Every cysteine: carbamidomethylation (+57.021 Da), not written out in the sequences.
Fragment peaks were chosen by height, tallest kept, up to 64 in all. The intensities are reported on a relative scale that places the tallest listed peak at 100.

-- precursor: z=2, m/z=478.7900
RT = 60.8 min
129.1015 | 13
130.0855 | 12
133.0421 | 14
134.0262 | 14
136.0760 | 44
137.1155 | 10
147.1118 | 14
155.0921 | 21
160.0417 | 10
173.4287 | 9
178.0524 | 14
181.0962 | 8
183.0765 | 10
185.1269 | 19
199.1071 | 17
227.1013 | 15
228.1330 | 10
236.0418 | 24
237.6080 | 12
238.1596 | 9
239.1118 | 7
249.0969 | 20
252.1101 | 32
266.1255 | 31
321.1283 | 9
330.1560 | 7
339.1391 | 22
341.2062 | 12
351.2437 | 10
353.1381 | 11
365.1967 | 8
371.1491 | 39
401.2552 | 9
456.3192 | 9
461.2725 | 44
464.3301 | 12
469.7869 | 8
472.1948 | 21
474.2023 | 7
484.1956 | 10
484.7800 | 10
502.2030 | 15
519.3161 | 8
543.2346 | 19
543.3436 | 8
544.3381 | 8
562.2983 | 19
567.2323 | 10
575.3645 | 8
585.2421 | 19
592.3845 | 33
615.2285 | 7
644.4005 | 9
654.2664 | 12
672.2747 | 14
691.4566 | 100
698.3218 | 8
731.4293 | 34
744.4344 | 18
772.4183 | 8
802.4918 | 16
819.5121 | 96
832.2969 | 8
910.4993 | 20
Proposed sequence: HQVQLLGR[Label:13C(6)] (confident, 99%)
Chemical formula: C35[13C]6H71N15O11
Monoisotopic mass: 955.5659 Da
Precursor error: -0.4 ppm
Intensity explained: 31%
Cleavages seen: 6 of 7
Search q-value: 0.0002
Protein: Probable ATP-dependent RNA helicase DDX23 (DDX23, Q9BUQ8)
Species: Homo sapiens
Residues the ladder does not order: G7-R8
Assignments:
y2: 238.16
b2-NH3: 249.10
b2: 266.13
y3: 351.24
b3: 365.20
y4: 464.33
parent-H2O++: 469.79
y5-NH3: 575.36
y5: 592.38
y6: 691.46
y7-NH3: 802.49
y7: 819.51

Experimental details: Sample: Homo sapiens. Experimental condition: strain: HEK293T; material: cells; extract: FLAG pull-down of PP7-tagged RNA. The digestion used trypsin. Instrument: Orbitrap Fusion (fragmentation by HCD).